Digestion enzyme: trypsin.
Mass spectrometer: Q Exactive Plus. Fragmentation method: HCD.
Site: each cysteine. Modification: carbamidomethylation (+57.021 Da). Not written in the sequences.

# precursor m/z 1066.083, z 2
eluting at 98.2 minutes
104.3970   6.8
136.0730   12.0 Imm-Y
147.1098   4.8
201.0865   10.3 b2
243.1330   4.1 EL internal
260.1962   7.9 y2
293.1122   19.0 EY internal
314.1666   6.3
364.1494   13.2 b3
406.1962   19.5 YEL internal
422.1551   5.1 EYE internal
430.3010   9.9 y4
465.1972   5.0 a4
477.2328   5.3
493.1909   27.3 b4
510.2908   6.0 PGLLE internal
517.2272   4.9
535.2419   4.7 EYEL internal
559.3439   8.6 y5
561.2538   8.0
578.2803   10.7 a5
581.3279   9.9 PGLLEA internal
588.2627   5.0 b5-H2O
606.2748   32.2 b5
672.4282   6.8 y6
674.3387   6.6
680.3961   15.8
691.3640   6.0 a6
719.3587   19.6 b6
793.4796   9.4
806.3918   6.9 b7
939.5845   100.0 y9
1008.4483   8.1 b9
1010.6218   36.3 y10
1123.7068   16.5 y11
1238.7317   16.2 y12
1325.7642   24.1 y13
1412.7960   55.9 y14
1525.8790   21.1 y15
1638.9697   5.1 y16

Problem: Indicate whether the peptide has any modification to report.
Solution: No modifications to list.

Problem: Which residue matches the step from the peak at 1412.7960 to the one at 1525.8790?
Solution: The residue matching the gap of 113.0830 is leucine or isoleucine (L/I), residue mass 113.0841.

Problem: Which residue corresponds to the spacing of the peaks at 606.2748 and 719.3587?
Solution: Subtraction gives 113.0839, which matches the residue mass of leucine or isoleucine (L/I) (113.0841).

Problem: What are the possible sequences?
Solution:
1. AEYELLSSDLAPGLLEAVIK 0.99

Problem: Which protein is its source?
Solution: Uncharacterized protein (AXG93_1112s1170, A0A176WAF6), residues 528 to 547 (shared; other genes: 1).